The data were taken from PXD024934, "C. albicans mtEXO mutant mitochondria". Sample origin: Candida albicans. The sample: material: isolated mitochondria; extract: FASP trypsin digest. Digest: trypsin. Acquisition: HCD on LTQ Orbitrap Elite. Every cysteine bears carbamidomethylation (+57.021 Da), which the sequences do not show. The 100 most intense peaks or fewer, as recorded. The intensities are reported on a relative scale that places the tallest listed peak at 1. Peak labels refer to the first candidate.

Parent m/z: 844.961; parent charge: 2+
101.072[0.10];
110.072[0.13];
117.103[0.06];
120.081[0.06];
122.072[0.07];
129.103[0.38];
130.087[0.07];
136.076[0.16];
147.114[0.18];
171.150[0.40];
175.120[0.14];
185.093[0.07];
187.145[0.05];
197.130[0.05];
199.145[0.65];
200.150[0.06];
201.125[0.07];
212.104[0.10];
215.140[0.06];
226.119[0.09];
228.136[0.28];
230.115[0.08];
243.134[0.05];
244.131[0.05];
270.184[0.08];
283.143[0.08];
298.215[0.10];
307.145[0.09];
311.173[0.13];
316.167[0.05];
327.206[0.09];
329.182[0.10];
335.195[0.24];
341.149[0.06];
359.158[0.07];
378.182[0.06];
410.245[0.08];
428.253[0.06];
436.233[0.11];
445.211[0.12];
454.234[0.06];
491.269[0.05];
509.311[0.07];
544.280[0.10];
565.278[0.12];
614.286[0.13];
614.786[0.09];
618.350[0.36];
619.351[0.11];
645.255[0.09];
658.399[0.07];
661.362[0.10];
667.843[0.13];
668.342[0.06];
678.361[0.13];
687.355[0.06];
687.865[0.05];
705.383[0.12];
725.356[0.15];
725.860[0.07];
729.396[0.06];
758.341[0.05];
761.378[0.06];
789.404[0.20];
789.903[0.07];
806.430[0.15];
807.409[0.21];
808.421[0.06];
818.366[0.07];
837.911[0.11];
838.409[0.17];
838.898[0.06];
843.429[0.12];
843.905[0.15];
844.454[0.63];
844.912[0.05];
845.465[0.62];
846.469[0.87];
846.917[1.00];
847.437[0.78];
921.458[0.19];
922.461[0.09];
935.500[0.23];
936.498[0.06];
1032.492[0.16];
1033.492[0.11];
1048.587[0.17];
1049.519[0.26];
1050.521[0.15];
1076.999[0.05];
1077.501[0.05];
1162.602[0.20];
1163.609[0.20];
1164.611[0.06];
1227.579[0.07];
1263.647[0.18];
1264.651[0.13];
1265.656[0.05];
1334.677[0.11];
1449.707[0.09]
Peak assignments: 199.145 -> b2 | 171.150 -> a2 | 129.103 -> y1-18 | 618.350 -> y6 | 1049.519 -> y10 | 335.195 -> y3 | 789.404 -> y8-17 | 1163.609 -> y11 13C | 1162.602 -> y11 | 921.458 -> y9 | 147.114 -> y1 | 1263.647 -> y12 | 1032.492 -> y10-17 | 806.430 -> y8 | 1050.521 -> y10 13C | 1264.651 -> y12 13C | 311.173 -> int(VQT-18) | 705.383 -> y7 | 619.351 -> y6 13C | 1033.492 -> y10-17 13C | 329.182 -> int(VQT) | 298.215 -> b3 | 101.072 -> imm Q | 327.206 -> int(VVQ) | 922.461 -> y9 13C | 509.311 -> b5-18 | 130.087 -> y1-17 | 200.150 -> b2 13C | 687.355 -> y13-18^2 | 1164.611 -> y11 13C2 | 428.253 -> int(VVQT) | 1265.656 -> y12 13C2
Sequence: VVVQTIQDTSPSVSTK (secure, 99%)
Chemical formula: C72H125N19O27
Monoisotopic mass: 1687.8992 Da
Cleavages seen: 11 of 15
Taxon: Candida albicans
Precursor neutral mass: 1687.907 Da
Order not shown by the fragments: P11-V13, S14-T15